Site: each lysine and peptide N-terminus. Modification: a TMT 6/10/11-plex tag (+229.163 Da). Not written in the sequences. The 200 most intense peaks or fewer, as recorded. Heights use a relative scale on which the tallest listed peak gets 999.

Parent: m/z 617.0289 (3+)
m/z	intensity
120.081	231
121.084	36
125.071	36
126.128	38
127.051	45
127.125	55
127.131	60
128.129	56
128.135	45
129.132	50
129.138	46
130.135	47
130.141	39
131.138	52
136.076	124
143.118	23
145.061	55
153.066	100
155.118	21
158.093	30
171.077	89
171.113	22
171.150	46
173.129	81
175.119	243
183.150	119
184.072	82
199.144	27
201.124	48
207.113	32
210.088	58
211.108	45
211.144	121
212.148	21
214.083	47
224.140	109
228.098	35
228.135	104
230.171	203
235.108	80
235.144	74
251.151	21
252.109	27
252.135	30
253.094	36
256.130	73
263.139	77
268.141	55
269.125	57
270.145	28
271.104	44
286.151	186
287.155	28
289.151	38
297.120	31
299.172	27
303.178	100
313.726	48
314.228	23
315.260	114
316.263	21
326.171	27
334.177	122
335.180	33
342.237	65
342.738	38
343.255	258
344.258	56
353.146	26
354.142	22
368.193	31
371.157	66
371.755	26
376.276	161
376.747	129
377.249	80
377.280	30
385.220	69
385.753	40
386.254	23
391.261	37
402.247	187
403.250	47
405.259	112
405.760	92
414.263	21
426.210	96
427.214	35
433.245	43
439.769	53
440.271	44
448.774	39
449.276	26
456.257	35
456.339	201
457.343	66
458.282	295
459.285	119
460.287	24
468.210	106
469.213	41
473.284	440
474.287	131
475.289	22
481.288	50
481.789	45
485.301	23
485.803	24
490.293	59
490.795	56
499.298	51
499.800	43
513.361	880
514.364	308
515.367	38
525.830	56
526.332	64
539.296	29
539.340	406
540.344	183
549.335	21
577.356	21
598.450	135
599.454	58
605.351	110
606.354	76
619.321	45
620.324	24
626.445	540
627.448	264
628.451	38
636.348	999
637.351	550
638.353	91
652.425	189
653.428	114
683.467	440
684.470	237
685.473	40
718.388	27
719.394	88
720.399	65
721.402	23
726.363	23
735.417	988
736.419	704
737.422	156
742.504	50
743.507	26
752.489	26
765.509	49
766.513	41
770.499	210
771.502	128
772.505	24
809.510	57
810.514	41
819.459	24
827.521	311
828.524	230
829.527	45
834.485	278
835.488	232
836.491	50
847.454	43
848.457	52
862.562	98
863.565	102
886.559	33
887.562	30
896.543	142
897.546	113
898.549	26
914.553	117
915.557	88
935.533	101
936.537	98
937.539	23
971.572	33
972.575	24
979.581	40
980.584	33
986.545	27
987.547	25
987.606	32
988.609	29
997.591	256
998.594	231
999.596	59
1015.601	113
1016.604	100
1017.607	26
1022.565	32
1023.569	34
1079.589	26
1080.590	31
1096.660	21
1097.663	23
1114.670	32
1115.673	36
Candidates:
1) ILGIGSGSTVVYAVQR - almost certain
PTMs: only the fixed ones | Mass error: -1.3 ppm | Bonds covered: 15 of 15 | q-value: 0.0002 | Measured neutral mass: 1848.065 Da
Peaks accounted for: y1 +R at 175.119 | y2 +Q at 303.178 | y3 +V at 402.247 | y4 +A at 473.284 | y5 +Y at 636.348 | y6 +V at 735.417 | y7 +V at 834.485 | y8 +T at 935.533 | y9 +S at 1022.565 | y10 +G at 1079.589 | b1 +I at 343.255 | b2 +L at 456.339 | b3 +G at 513.361 | b4 +I at 626.445 | b5 +G at 683.467 | b6 +S at 770.499 | b7 +G at 827.521 | b8 +S at 914.553 | b9 +T at 1015.601 | b10 +V at 1114.670 | y1-NH3 at 158.093 | y2-NH3 at 286.151 | y3-NH3 at 385.220 | y4-NH3 at 456.257 | y5-NH3 at 619.321 | y6-NH3 at 718.388 | b6-H2O at 752.489 | b7-H2O at 809.510 | b8-H2O at 896.543 | b9-H2O at 997.591 | b10-H2O at 1096.660 | a1 at 315.260 | a4 at 598.450 | a6 at 742.504 | a8 at 886.559 | a9 at 987.606 | GS-H2O internal at 127.051 | LG-CO internal at 143.118 | GS internal at 145.061 | LG internal at 171.113 | VV-CO internal at 171.150 | TV-CO internal at 173.129 | VV internal at 199.144 | TV internal at 201.124 | YA-CO internal at 207.113 | VQ internal at 228.135 | YA internal at 235.108 | VY-CO internal at 235.144 | VY internal at 263.139 | AVQ internal at 299.172 | VYA internal at 334.177 | VVYA internal at 433.245 | Imm-Y at 136.076 | whole tag at 230.171 | reporter ion at 126.128 | reporter ion at 127.125 | reporter ion at 127.131 | reporter ion at 128.129 | reporter ion at 128.135 | reporter ion at 129.132 | reporter ion at 129.138 | reporter ion at 130.135 | reporter ion at 130.141 | reporter ion at 131.138 | y2-NH3 isotope at 287.155 | a1 isotope at 316.263 | VYA internal isotope at 335.180 | b1 isotope at 344.258 | y3 isotope at 403.250 | b2 isotope at 457.343 | y4 isotope at 474.287 | y4 2nd isotope at 475.289 | b3 isotope at 514.364 | b3 2nd isotope at 515.367 | a4 isotope at 599.454 | y5-NH3 isotope at 620.324 | b4 isotope at 627.448 | b4 2nd isotope at 628.451 | y5 isotope at 637.351 | y5 2nd isotope at 638.353 | b5 isotope at 684.470 | b5 2nd isotope at 685.473 | y6 isotope at 736.419 | y6 2nd isotope at 737.422 | a6 isotope at 743.507 | b6 isotope at 771.502 | b6 2nd isotope at 772.505 | b7-H2O isotope at 810.514 | b7 isotope at 828.524 | b7 2nd isotope at 829.527 | y7 isotope at 835.488 | y7 2nd isotope at 836.491 | a8 isotope at 887.562 | b8-H2O isotope at 897.546 | b8-H2O 2nd isotope at 898.549 | b8 isotope at 915.557 | y8 isotope at 936.537 | y8 2nd isotope at 937.539 | a9 isotope at 988.609 | b9-H2O isotope at 998.594 | b9-H2O 2nd isotope at 999.596 | b9 isotope at 1016.604 | b9 2nd isotope at 1017.607 | y9 isotope at 1023.569 | y10 isotope at 1080.590 | b10-H2O isotope at 1097.663 | b10 isotope at 1115.673

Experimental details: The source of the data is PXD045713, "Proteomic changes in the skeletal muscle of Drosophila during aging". Derived from Drosophila melanogaster. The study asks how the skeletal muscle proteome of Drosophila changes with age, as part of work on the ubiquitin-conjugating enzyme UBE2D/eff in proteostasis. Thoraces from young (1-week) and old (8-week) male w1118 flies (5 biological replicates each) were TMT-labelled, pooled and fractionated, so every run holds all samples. Conditions of this sample: run type: fraction series; strain: w1118; material: thorax (skeletal muscle), male; mixed conditions: age 1 week and 8 weeks; fraction: 15. Proteolysis: trypsin. Instrument used: Orbitrap Fusion. Fragmentation used: HCD.